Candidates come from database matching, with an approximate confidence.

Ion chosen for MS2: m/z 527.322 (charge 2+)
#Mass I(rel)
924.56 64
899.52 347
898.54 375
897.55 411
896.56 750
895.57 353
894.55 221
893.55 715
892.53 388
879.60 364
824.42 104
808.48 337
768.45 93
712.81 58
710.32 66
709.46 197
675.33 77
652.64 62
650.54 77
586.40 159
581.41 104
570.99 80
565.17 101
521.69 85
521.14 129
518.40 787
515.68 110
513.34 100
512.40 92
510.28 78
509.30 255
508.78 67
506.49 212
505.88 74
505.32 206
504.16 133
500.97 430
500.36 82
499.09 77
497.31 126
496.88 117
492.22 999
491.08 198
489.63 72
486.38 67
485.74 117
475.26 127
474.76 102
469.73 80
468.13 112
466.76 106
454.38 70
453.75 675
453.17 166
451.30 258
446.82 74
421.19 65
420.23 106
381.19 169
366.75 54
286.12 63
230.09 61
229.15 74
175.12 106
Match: [TMTpro]-YLAGVAR
How sure: fairly high
Close rivals: none
Calculated monoisotopic mass: 1052.6303 Da; Share of listed intensity explained: 19%; Bond coverage: 6 of 6; From protein: Lipid II isoglutaminyl synthase (glutamine-hydrolyzing) subunit MurT (murT, A0ABY3WQN4); Residues: 122-128; Species: Streptomyces formicae; Stretches of unproven order: none
Assignments:
m/z 175.12: y1
m/z 229.15: y2-NH3
m/z 468.13: b1
m/z 518.40: prec-H2O^2
m/z 581.41: b2
m/z 586.40: y6
m/z 652.64: b3
m/z 709.46: b4
m/z 710.32: b4+i
m/z 808.48: b5
m/z 879.60: b6

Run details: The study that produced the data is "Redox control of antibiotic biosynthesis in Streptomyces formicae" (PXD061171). The sample was sourced from Streptomyces formicae. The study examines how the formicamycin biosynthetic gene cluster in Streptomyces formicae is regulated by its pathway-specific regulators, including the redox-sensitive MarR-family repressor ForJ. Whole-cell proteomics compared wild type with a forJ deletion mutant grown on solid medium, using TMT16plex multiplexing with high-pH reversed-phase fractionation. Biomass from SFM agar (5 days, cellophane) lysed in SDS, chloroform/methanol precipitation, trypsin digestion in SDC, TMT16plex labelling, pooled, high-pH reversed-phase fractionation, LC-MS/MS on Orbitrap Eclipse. The sample: material: whole-cell biomass; medium: SFM agar; time: 5 days growth. Proteins were proteolysed with trypsin. MS/MS on Orbitrap Eclipse, fragmentation by CID. Expect fragment mass errors of up to 0.5 m/z.